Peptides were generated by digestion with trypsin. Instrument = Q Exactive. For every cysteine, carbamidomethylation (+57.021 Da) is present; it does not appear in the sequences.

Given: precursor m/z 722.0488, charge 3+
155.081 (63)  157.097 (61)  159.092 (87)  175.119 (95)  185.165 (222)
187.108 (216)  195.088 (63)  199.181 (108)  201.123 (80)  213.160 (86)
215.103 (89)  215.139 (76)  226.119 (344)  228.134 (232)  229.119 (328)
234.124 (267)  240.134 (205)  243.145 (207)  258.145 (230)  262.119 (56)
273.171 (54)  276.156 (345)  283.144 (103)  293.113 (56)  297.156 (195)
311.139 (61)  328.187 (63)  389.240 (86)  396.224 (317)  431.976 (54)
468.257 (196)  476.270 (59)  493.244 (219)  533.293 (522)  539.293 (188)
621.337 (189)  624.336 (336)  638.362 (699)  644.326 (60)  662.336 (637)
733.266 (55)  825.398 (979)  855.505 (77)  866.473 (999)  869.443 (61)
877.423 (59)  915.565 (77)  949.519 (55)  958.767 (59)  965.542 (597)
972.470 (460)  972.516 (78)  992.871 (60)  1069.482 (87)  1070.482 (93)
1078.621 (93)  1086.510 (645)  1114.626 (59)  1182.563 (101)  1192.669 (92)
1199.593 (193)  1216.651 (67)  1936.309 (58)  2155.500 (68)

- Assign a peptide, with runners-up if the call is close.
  {"KNPQAVLDVLNFYEGSIEK": 0.99}

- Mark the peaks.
  276.156 [y2] | 389.240 [y3] | 476.270 [y4] | 533.293 [y5] | 662.336 [y6] | 825.398 [y7] | 972.470 [y8] | 1086.510 [y9] | 1199.593 [y10] | 243.145 [b2] | 468.257 [b4] | 539.293 [b5] | 638.362 [b6] | 866.473 [b8] | 965.542 [b9] | 1078.621 [b10] | 1192.669 [b11] | 258.145 [y2-18] | 644.326 [y6-18] | 1069.482 [y9-17] | 1182.563 [y10-17] | 226.119 [b2-17] | 621.337 [b6-17] | 185.165 [int(VL-28)] | 187.108 [int(DV-28)] | 201.123 [int(SI)] | 213.160 [int(VL)] | 215.103 [int(DV)] | 228.134 [int(LN)] | 229.119 [int(LD)] | 234.124 [int(NF-28)] | 262.119 [int(NF)] | 283.144 [int(FY-28)] | 293.113 [int(YE)] | 297.156 [int(PQA)] | 311.139 [int(FY)] | 328.187 [int(VLD)] | 396.224 [int(PQAV)] | 624.336 [int(PQAVLD)] | 1070.482 [y9-17 M+1]

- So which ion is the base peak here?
  What appears at m/z 866.473 is b8, namely the first 8 residues (KNPQAVLD), charge 1+.